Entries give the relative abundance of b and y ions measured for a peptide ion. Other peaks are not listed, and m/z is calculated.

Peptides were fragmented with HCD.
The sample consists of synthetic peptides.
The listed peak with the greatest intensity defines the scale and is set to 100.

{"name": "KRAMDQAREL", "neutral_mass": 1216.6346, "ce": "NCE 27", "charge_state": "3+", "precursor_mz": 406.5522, "peak_list": {"132.102": [7, "y1+"],"178.624": [2, "b3++"],"244.144": [4, "b4++"],"285.203": [2, "b2+"],"301.658": [39, "b5++"],"308.674": [2, "y5++"],"356.240": [2, "b3+"],"365.687": [3, "b6++"],"366.188": [2, "y6++"],"401.205": [32, "b7++"],"417.246": [32, "y3+"],"479.256": [4, "b8++"],"487.281": [15, "b4+"],"488.283": [100, "y4+"],"543.777": [9, "b9++"],"545.277": [20, "y9++"],"602.308": [24, "b5+"],"616.341": [52, "y5+"],"731.368": [23, "y6+"]}}

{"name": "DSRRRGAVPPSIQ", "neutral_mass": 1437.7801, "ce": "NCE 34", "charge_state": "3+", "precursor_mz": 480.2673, "peak_list": {"147.076": [100, "y1+"],"203.066": [5, "b2+"],"260.160": [11, "y2+"],"336.188": [1, "b5++"],"359.167": [1, "b3+"],"400.218": [2, "b7++"],"449.752": [41, "b8++"],"498.278": [4, "b9++"],"541.298": [3, "y5+"],"546.805": [4, "b10++"],"590.321": [43, "b11++"],"646.863": [25, "b12++"]}}

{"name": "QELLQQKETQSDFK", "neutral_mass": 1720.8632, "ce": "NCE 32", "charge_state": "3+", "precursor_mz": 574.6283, "peak_list": {"147.113": [31, "y1+"],"258.108": [10, "b2+"],"294.181": [100, "y2+"],"371.193": [10, "b3+"],"409.208": [4, "y3+"],"491.746": [12, "y8++"],"496.240": [23, "y4+"],"555.775": [4, "y9++"],"619.804": [15, "y10++"],"624.299": [13, "y5+"],"676.346": [38, "y11++"],"725.346": [37, "y6+"],"732.888": [31, "y12++"],"788.386": [4, "b13++"],"797.410": [8, "y13++"],"854.389": [46, "y7+"],"982.484": [22, "y8+"],"1110.543": [7, "y9+"]}}

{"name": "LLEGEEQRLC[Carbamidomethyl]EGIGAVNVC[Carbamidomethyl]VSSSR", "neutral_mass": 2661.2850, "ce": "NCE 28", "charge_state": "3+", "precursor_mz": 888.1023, "peak_list": {"175.119": [5, "y1+"],"227.175": [59, "b2+"],"262.151": [5, "y2+"],"348.161": [4, "y6++"],"349.183": [10, "y3+"],"356.218": [15, "b3+"],"397.695": [3, "y7++"],"413.239": [4, "b4+"],"436.215": [32, "y4+"],"454.716": [4, "y8++"],"478.246": [2, "b8++"],"504.251": [5, "y9++"],"534.788": [1, "b9++"],"535.283": [20, "y5+"],"539.769": [1, "y10++"],"542.282": [4, "b5+"],"568.280": [3, "y11++"],"614.803": [6, "b10++"],"624.822": [2, "y12++"],"653.333": [4, "y13++"],"671.325": [5, "b6+"],"679.324": [8, "b11++"],"695.314": [73, "y6+"],"707.835": [46, "b12++"],"764.377": [10, "b13++"],"792.888": [27, "b14++"],"794.383": [38, "y7+"],"797.869": [2, "y15++"],"799.383": [3, "b7+"],"828.406": [15, "b15++"],"877.941": [4, "b16++"],"908.425": [100, "y8+"],"932.462": [7, "y17++"],"934.962": [4, "b17++"],"955.484": [8, "b8+"],"984.496": [9, "b18++"],"996.491": [11, "y18++"],"1007.494": [43, "y9+"],"1061.012": [15, "y19++"],"1068.568": [12, "b9+"],"1078.531": [16, "y10+"],"1125.534": [7, "y20++"],"1135.552": [78, "y11+"],"1154.044": [38, "y21++"],"1201.078": [2, "b22++"],"1218.566": [54, "y22++"],"1228.599": [5, "b10+"],"1248.636": [3, "y12+"],"1275.108": [6, "y23++"],"1305.658": [8, "y13+"],"1357.642": [7, "b11+"],"1414.663": [16, "b12+"],"1434.701": [4, "y14+"],"1527.747": [10, "b13+"],"1584.769": [4, "b14+"],"1655.806": [5, "b15+"],"1754.874": [2, "b16+"]}}

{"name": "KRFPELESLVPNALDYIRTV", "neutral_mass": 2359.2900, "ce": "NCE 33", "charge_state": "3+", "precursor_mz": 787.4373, "peak_list": {"118.086": [1, "y1+"],"219.134": [1, "y2+"],"285.203": [1, "b2+"],"329.687": [1, "b5++"],"375.235": [9, "y3+"],"386.229": [5, "b6++"],"432.272": [1, "b3+"],"450.751": [8, "b7++"],"488.319": [8, "y4+"],"494.267": [23, "b8++"],"550.809": [48, "b9++"],"581.317": [55, "y10++"],"600.343": [24, "b10++"],"630.851": [4, "y11++"],"648.869": [1, "b11++"],"651.382": [24, "y5+"],"658.367": [7, "b5+"],"705.891": [1, "b12++"],"741.409": [2, "b13++"],"766.409": [33, "y6+"],"771.451": [6, "b6+"],"879.493": [19, "y7+"],"900.494": [7, "b7+"],"950.531": [18, "y8+"],"987.526": [7, "b8+"],"1064.573": [14, "y9+"],"1071.589": [1, "b18++"],"1100.610": [16, "b9+"],"1161.626": [100, "y10+"],"1199.678": [31, "b10+"],"1260.695": [3, "y11+"]}}

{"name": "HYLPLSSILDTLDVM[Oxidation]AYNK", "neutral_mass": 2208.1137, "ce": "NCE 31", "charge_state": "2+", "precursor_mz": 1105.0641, "peak_list": {"147.113": [3, "y1+"],"261.156": [14, "y2+"],"301.130": [100, "b2+"],"414.214": [74, "b3+"],"424.219": [7, "y3+"],"495.256": [10, "y4+"],"511.266": [1, "b4+"],"624.350": [7, "b5+"],"642.292": [9, "y5+"],"677.374": [6, "b12++"],"711.382": [4, "b6+"],"741.360": [12, "y6+"],"784.422": [1, "b14++"],"793.393": [2, "y14++"],"798.414": [4, "b7+"],"856.387": [7, "y7+"],"898.461": [4, "y16++"],"911.499": [8, "b8+"],"955.003": [4, "y17++"],"969.471": [3, "y8+"],"1024.583": [8, "b9+"],"1070.519": [9, "y9+"],"1139.609": [7, "b10+"],"1185.546": [7, "y10+"],"1240.657": [2, "b11+"],"1298.630": [7, "y11+"],"1353.741": [1, "b12+"],"1468.768": [4, "b13+"],"1498.746": [1, "y13+"],"1567.837": [1, "b14+"],"1585.778": [1, "y14+"],"1795.915": [6, "y16+"]}}

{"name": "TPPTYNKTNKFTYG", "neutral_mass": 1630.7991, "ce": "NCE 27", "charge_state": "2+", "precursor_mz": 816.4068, "peak_list": {"199.108": [58, "b2+"],"239.103": [17, "y2+"],"296.160": [10, "b3+"],"340.150": [9, "y3+"],"573.301": [10, "b10++"],"615.314": [7, "y5+"],"646.835": [45, "b11++"],"674.314": [9, "b6+"],"697.359": [46, "b12++"],"717.357": [100, "y12++"],"765.883": [99, "y13++"],"778.891": [46, "b13++"],"830.404": [12, "y7+"],"1072.542": [12, "y9+"],"1145.595": [7, "b10+"],"1235.605": [9, "y10+"],"1336.653": [11, "y11+"],"1433.706": [69, "y12+"]}}

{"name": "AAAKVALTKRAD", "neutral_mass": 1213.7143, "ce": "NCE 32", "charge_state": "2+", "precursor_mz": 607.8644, "peak_list": {"143.081": [11, "b2+"],"342.214": [14, "b4+"],"441.282": [23, "b5+"],"501.309": [34, "y9++"],"536.827": [32, "y10++"],"590.326": [20, "y5+"],"703.410": [20, "y6+"],"774.447": [100, "y7+"],"873.515": [93, "y8+"],"1001.610": [13, "y9+"]}}